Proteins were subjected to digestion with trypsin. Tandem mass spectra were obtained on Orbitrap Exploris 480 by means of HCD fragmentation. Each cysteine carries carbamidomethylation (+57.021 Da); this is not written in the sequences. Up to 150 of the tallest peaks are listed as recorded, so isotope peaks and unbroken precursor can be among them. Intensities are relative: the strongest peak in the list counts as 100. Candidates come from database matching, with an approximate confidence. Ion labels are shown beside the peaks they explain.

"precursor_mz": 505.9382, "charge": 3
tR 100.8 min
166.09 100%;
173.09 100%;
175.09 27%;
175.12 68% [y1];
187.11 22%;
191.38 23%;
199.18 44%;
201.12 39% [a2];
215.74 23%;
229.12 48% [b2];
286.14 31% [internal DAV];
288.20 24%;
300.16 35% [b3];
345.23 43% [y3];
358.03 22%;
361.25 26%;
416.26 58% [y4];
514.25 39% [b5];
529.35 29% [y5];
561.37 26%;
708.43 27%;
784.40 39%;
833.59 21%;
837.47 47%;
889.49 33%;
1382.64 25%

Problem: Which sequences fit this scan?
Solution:
1. IDAVDISSDALAVAR, confident

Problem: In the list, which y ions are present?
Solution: y1, y3, y4 and y5.

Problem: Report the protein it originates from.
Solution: Ribosomal protein uL3 glutamine methyltransferase (prmB, Q1LNH4), residues 155 to 169.

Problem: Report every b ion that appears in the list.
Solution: b2, b3 and b5.